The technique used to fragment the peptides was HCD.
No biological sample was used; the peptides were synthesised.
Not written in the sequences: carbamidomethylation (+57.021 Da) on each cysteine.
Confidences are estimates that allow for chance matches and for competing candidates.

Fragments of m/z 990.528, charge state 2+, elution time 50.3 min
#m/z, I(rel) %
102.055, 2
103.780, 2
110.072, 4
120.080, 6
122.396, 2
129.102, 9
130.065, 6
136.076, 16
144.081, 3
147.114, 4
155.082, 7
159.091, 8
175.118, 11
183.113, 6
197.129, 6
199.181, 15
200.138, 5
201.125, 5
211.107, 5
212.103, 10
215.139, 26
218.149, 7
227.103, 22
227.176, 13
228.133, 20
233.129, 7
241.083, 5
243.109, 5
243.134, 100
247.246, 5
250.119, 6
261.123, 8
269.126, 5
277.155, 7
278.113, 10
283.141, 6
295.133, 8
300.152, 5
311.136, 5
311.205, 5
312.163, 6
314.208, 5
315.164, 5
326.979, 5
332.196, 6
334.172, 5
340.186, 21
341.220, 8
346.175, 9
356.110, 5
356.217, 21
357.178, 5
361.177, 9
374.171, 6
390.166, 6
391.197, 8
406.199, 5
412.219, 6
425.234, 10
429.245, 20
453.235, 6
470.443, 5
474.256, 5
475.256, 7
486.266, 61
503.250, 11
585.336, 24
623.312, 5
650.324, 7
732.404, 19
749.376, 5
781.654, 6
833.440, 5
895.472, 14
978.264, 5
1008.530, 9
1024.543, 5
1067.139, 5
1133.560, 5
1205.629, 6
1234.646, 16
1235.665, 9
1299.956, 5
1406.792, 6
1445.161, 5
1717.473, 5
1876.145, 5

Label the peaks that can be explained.
y1 +K (147.114) | y2 +A (218.149) | y3 +N (332.196) | y4 +P (429.245) | y5 +G (486.266) | y6 +V (585.336) | y7 +F (732.404) | y8 +Y (895.472) | y11 +PEI (1234.646) | b2 +LE (243.134) | b3 +I (356.217) | y1-H2O (129.102) | y2-H2O (200.138) | y2-NH3 (201.125) | y3-NH3 (315.164) | y4-NH3 (412.219) | a2 (215.139) | int(GP) (155.082) | int(II-CO) (199.181) | int(PN) (212.103) | int(PE) (227.103) | int(II) (227.176) | int(IN) (228.133) | int(YP-CO) (233.129) | int(NY-CO) (250.119) | int(YP) (261.123) | int(GPN) (269.126) | int(IY) (277.155) | int(NY) (278.113) | int(PNA) (283.141) | int(PEI) (340.186) | int(IIN) (341.220) | int(YPE) (390.166) | int(INY) (391.197) | int(EIY) (406.199) | int(YPEI) (503.250) | int(PEIYF) (650.324) | immonium E (102.055) | immonium F (120.080) | immonium Y (136.076)

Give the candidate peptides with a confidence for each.
#1 LEIINYPEIYFVGPNAK [0.99]

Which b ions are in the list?
b2 and b3.

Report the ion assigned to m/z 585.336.
You are looking at y6 at m/z 585.336, which corresponds to the last 6 residues (VGPNAK), charge 1+.

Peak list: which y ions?
y1, y2, y3, y4, y5, y6, y7, y8 and y11.